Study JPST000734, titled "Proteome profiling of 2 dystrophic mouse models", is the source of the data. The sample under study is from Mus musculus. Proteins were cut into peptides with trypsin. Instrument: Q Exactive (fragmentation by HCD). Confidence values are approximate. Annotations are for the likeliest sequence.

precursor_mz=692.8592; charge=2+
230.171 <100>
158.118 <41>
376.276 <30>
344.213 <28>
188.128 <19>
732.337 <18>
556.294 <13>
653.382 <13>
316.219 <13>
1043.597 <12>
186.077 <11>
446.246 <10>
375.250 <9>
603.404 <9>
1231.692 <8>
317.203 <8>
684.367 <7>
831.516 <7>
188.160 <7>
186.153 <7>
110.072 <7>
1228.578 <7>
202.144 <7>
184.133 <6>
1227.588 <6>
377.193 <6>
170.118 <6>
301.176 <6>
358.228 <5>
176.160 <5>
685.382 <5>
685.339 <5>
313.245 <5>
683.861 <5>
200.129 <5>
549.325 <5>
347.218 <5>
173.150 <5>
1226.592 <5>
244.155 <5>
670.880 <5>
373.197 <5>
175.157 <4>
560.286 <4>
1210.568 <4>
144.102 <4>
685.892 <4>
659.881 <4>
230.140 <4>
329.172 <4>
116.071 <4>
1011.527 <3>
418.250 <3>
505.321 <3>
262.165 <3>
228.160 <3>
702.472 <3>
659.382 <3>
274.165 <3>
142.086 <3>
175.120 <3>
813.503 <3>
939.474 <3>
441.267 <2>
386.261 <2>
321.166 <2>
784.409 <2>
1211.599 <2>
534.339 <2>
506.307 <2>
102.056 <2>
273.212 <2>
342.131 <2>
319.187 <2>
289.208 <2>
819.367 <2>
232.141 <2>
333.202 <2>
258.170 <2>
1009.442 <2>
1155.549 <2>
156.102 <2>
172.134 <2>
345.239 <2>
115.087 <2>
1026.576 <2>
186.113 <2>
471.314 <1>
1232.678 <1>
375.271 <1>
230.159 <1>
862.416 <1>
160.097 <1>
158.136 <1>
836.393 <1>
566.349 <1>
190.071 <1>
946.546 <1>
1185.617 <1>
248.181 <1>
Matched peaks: 376.276 (y1) | 566.349 (y2) | 653.382 (y3) | 939.474 (y6) | 317.203 (b1) | 446.246 (b2) | 560.286 (b3) | 732.337 (b5) | 819.367 (b6) | 1009.442 (b7) | 549.325 (y2-NH3) | 289.208 (a1) | 418.250 (a2) | 683.861 (parent-H2O++) | 102.056 (imm. E) | 230.171 (cleaved tag) | 684.367 (parent-H2O++ 13C)
Putative peptide: (tmt)-SENGDSW(kyn)K(tmt) (prob. 0.90)
Calculated mass: 1383.7036 Da | Intensity explained: 35% | Bond coverage: 6 of 7 | Protein: Ankyrin-2 (Ank2, Q8C8R3) | Location: 1066-1073 | Species: Mus musculus | Neutral mass: 1383.704 Da | Residues the ladder does not order: G4-D5